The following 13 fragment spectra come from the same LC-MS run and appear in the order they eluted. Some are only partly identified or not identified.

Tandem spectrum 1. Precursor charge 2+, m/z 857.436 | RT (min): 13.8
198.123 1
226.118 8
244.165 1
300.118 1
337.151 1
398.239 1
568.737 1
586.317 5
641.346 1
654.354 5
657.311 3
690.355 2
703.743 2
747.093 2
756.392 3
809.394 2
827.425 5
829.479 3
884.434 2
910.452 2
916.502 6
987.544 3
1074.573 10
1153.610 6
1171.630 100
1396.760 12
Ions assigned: {"y2 +PK": 244.165, "y9": 829.479, "y10 +S": 916.502, "y11 +A": 987.544, "y12 +S": 1074.573, "y13 +P": 1171.630, "y13++": 586.317, "y15 +PQ": 1396.760, "y4-H2O": 398.239, "y13-H2O": 1153.610, "y14-H2O++": 641.346, "y15-NH3++": 690.355, "b3-H2O": 300.118, "internal-PQ-CO": 198.123, "internal-PQ": 226.118}
Match: STEPQPSASATAAVATPK, probability 90%
Modifications: none
Formula: C72H120N20O28
Explained intensity: 85%
Bonds covered: 7 of 17
Neutral mass: 1712.857 Da

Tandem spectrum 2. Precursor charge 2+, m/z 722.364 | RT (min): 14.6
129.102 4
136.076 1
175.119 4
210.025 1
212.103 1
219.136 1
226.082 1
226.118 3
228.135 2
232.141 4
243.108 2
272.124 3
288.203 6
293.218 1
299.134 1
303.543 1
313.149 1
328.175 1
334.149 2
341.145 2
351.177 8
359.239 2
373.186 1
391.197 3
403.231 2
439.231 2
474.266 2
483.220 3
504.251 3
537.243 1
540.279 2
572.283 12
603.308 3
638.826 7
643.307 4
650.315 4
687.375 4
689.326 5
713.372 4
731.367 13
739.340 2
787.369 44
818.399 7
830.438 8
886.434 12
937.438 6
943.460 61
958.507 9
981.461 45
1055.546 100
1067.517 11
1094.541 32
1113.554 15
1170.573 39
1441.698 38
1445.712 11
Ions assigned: {"y1 +R": 175.119, "y2 +G": 232.141, "y6": 572.283, "y7 +A": 643.307, "y9 +GS": 787.369, "y10 +V": 886.434, "y11 +G": 943.460, "y13 +GL": 1113.554, "b4-H2O": 313.149, "b7-H2O": 540.279, "internal-APG": 226.118, "internal-GLG": 228.135, "internal-PGAD": 341.145}
Match: TSAAGLGVGSAPGADGR, probability 99%
Modifications: none
Formula: C58H98N20O23
Explained intensity: 29%
Bonds covered: 8 of 16
Neutral mass: 1442.713 Da
Probable co-eluting peptide: VNHIYVNSDDIR, charge 2, m/z 722.86; its peaks: y2 288.203, b3 351.177, y3 403.231, y7 818.399, y8 981.461, y9 1094.541

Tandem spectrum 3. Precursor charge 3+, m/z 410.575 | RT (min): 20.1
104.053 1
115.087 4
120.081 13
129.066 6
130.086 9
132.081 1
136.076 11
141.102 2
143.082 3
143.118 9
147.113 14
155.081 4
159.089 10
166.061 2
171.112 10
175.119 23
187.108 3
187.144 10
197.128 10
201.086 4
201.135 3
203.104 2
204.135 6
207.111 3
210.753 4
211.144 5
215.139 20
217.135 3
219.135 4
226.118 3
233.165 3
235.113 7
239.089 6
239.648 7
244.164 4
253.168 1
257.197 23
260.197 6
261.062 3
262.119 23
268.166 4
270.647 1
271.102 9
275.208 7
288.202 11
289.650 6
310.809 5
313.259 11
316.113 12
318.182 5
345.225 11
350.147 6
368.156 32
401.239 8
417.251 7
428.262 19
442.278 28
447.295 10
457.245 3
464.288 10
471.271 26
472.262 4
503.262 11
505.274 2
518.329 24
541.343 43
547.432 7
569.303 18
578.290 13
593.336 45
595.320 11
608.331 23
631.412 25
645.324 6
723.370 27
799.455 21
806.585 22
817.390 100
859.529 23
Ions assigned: {"y1 +K": 147.113, "y2 +K": 275.208, "y4 +TA": 447.295, "y5 +A": 518.329, "y6 +L": 631.412, "y8 +DL": 859.529, "b2 +VA": 171.112, "y1-NH3": 130.086, "y2-H2O": 257.197, "a2": 143.118}
Match: VAAEDLLATAKK, probability 90%
Modifications: none
Formula: C54H96N14O18
Explained intensity: 16%
Bonds covered: 7 of 11
Neutral mass: 1228.703 Da

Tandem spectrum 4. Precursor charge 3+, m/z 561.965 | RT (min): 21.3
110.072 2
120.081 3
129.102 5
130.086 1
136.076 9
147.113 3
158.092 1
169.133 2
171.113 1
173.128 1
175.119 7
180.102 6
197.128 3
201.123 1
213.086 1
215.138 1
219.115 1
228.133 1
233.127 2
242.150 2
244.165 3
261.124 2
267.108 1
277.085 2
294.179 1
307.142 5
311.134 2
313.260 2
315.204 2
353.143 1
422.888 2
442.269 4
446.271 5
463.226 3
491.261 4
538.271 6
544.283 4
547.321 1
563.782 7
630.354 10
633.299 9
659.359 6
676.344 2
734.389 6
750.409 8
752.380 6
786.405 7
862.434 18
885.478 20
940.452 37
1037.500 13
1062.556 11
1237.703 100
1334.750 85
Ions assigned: {"y1 +R": 175.119, "y4 +SLA": 446.271, "y8": 885.478, "y11 +PVR": 1237.703, "y12 +P": 1334.750, "y1-NH3": 158.092, "internal-PV-CO": 169.133, "internal-SL-CO": 173.128, "internal-PV": 197.128, "internal-SL": 201.123, "internal-VQ": 228.133, "internal-YP-CO": 233.127, "internal-YP": 261.124, "internal-PPV": 294.179, "imm. Y": 136.076}
Match: ADYPPVRPVQDSLAR, probability 90%
Modifications: none
Formula: C74H118N22O23
Explained intensity: 54%
Bonds covered: 5 of 14
Neutral mass: 1682.873 Da

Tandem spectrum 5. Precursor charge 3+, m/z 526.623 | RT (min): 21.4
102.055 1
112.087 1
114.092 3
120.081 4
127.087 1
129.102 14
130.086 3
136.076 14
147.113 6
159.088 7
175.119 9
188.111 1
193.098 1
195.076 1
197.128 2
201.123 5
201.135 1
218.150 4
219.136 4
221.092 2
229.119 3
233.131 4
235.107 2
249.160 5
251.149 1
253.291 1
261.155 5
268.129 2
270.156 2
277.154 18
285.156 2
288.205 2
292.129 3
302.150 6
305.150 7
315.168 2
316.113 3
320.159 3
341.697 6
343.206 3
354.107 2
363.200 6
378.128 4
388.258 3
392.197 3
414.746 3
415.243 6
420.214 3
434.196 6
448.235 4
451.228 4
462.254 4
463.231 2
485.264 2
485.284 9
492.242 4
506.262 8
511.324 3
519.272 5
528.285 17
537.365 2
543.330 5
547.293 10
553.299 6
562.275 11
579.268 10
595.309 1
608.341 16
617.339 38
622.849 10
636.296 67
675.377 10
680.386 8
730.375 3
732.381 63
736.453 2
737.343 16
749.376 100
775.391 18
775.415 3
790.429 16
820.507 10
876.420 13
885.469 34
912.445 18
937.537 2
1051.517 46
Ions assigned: {"y1 +K": 147.113, "y2 +A": 218.150, "y4 +AV": 388.258, "y6 +GY": 608.341, "y13++": 675.377, "b2 +ID": 229.119, "y1-H2O": 129.102, "y1-NH3": 130.086, "y12-H2O++": 622.849, "a2": 201.123, "imm. Y": 136.076}
Match: IDSADKQLVGYAVAK, probability 90%
Modifications: none
Formula: C70H116N18O23
Explained intensity: 11%
Bonds covered: 5 of 14
Neutral mass: 1576.847 Da

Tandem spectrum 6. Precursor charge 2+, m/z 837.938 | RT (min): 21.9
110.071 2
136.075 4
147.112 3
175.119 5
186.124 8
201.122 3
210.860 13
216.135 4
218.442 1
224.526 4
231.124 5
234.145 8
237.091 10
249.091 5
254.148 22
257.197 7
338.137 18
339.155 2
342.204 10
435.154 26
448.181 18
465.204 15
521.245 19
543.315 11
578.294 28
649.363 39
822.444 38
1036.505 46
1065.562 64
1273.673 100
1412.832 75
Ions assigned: {"y1 +K": 147.112, "y2 +S": 234.145, "y11": 1273.673, "b8": 822.444, "y2-H2O": 216.135, "b5-H2O": 521.245, "imm. H": 110.071, "imm. Y": 136.075}
Match: DTGKHAVIIYDDLSK, probability 90%
Modifications: none
Formula: C74H119N19O25
Explained intensity: 29%
Bonds covered: 4 of 14
Neutral mass: 1673.861 Da

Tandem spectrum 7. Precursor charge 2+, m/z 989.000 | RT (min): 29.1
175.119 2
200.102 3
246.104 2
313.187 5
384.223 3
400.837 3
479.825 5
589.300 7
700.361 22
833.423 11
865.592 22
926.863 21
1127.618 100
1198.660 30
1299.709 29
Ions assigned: {"y1 +R": 175.119, "y4 +EWV": 589.300, "y9": 1127.618, "y10 +A": 1198.660, "y11 +T": 1299.709, "b2 +AQ": 200.102, "b3 +L": 313.187, "b4 +A": 384.223}
Match: AQLAM[Oxidation]M[Oxidation]TAPVVKDEWVR, probability 99%
Modifications: oxidation on M5 and oxidation on M6
Formula: C86H141N23O26S2
Explained intensity: 68%
Bonds covered: 8 of 16
Neutral mass: 1975.985 Da

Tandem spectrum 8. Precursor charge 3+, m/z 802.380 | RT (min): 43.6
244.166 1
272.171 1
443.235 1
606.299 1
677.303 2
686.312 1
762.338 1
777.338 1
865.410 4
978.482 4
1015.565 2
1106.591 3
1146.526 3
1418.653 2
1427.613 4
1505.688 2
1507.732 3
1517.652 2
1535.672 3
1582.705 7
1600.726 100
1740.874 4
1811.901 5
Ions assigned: {"y2 +PK": 244.166, "y9": 978.482, "y10 +K": 1106.591, "y16": 1740.874, "y17 +A": 1811.901}
Match: DSNNYAGYEATLKSENGVTFPK, probability 60%; or something unlisted, probability 40%
Neutral mass: 2404.118 Da

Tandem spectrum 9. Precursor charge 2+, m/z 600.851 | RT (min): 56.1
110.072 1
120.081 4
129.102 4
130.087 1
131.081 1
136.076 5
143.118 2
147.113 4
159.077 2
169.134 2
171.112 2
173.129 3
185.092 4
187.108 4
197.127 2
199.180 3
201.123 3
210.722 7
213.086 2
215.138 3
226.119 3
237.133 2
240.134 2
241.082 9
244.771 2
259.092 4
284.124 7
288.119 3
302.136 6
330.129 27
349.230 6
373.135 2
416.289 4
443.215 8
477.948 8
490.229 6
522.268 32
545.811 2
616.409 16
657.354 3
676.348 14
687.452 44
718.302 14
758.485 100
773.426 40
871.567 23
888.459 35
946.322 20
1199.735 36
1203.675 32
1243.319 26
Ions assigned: {"y1 +K": 147.113, "y5": 616.409, "y6 +A": 687.452, "y7 +A": 758.485, "y8 +L": 871.567, "b2 +[Acetyl]-TD": 259.092, "b3 +A": 330.129, "b4 +L": 443.215, "y1-H2O": 129.102, "y1-NH3": 130.087, "b2-H2O": 241.082, "a3": 302.136, "internal-AS-CO": 131.081, "internal-AS": 159.077, "internal-SL-CO": 173.129, "internal-SL": 201.123}
Match: [Acetyl]-TDALAASLLRK, probability 99%
Modifications: acetylation on the N-terminus
Formula: C52H93N15O17
Explained intensity: 43%
Bonds covered: 6 of 10
Neutral mass: 1199.687 Da

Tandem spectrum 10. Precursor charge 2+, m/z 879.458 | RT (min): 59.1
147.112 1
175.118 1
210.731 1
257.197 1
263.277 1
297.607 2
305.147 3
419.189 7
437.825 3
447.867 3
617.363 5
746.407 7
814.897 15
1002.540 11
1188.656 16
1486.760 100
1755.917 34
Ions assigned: {"y1 +R": 175.118, "y5": 617.363, "y6 +E": 746.407, "y8 +KQ": 1002.540, "y9 +W": 1188.656, "y12 +PSN": 1486.760}
Match: SALPSNWKQELESLR, probability 90%
Modifications: none
Formula: C77H124N22O25
Explained intensity: 67%
Bonds covered: 6 of 14
Neutral mass: 1756.901 Da

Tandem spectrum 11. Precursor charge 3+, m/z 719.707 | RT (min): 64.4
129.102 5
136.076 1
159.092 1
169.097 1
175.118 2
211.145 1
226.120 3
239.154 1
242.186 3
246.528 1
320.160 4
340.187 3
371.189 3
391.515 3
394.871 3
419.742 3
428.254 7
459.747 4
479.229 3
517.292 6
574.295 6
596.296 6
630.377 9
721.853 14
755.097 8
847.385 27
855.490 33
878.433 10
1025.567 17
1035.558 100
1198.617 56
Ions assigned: {"y4": 517.292, "y5 +I": 630.377, "y7 +PQ": 855.490, "y7++": 428.254, "b2 +AP": 169.097, "b8": 847.385, "y1-H2O": 129.102, "y2-H2O": 242.186, "y7-NH3++": 419.742, "internal-PLE": 340.187, "internal-IQE": 371.189, "imm. Y": 136.076}
Match: APLESYADVGGLEPQIQEIK, probability 90%
Modifications: none
Formula: C96H153N23O33
Explained intensity: 29%
Bonds covered: 5 of 19
Neutral mass: 2156.099 Da

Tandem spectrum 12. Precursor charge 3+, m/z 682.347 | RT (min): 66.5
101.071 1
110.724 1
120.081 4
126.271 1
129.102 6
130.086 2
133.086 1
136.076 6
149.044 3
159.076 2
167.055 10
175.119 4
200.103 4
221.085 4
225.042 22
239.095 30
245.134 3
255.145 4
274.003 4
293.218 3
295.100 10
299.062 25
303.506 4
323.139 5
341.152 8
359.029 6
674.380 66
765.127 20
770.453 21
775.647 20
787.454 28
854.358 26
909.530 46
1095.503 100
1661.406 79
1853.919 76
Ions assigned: {"y1 +R": 175.119, "y6": 674.380, "y7 +I": 787.454, "b7": 854.358, "b9 +LQ": 1095.503, "y2-NH3": 255.145, "imm. Q": 101.071, "imm. Y": 136.076}
Match: [Gln->pyro-Glu]-QAEQERELQYISTTLPR, probability 90%
Modifications: cyclisation to pyroglutamate on the N-terminus
Formula: C88H141N25O31
Explained intensity: 36%
Bonds covered: 5 of 16
Neutral mass: 2044.019 Da

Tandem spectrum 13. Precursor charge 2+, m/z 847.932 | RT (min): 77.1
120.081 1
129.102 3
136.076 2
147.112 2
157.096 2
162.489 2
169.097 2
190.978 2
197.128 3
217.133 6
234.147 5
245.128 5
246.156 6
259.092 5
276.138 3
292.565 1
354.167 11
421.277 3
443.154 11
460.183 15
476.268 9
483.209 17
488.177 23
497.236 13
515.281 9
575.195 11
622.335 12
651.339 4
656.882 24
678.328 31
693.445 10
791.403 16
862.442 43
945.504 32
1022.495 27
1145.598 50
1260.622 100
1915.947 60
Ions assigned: {"y1 +K": 147.112, "y2 +S": 234.147, "y4 +EL": 476.268, "y6 +SD": 678.328, "y7 +L": 791.403, "y8 +A": 862.442, "b2 +VG": 157.096, "y11-CH4SO": 1145.598, "y12-CH4SO": 1260.622, "a2": 129.102}
Match: VGTLDSLM[Oxidation]ALSDELSK, probability 90%
Modifications: oxidation on M8
Formula: C71H123N17O28S
Explained intensity: 45%
Bonds covered: 7 of 15
Neutral mass: 1693.849 Da

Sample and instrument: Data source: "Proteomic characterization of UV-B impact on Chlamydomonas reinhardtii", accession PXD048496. Derived from Chlamydomonas reinhardtii. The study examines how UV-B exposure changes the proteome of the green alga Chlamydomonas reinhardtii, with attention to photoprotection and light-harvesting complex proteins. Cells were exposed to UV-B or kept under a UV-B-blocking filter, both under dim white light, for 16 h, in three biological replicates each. Conditions of this sample: material: cells, membrane-enriched pellet; treatment: control (UV-B blocked); time: 16 h; medium: High Salt Medium. Digestion was done with trypsin. These spectra were measured on Q Exactive HF.